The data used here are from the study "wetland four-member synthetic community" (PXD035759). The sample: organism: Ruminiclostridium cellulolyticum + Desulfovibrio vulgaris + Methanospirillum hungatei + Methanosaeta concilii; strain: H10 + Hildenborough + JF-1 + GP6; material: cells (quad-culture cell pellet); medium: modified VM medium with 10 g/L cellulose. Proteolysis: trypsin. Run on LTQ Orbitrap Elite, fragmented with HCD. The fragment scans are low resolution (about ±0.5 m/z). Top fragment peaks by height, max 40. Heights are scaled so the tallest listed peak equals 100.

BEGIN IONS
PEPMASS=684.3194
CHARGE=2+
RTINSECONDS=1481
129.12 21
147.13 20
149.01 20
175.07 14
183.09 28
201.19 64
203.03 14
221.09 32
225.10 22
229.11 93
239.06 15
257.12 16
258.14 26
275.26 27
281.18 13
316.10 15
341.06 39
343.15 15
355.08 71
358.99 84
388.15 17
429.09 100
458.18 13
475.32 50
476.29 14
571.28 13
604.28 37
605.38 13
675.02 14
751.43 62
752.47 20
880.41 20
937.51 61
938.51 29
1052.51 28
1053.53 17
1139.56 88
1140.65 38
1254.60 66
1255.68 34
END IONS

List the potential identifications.
IDSDGEFESIQK (very strong, 99%)

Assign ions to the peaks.
y_1-H2O+ 129.12, y_1+ 147.13, a_2+ 201.19, b_2+ 229.11, y_2-H2O+ 257.12, y_2-NH3+ 258.14, y_2+ 275.26, b_3+ 316.10, y_3+ 388.15, y_4+ 475.32, y_4+ isotope 476.29, y_5+ 604.28, y_5+ isotope 605.38, y_6+ 751.43, y_6+ isotope 752.47, y_7+ 880.41, y_8+ 937.51, y_8+ isotope 938.51, y_9+ 1052.51, y_9+ isotope 1053.53, y_10+ 1139.56, y_10+ isotope 1140.65, y_11+ 1254.60, y_11+ isotope 1255.68

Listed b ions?
b2 and b3.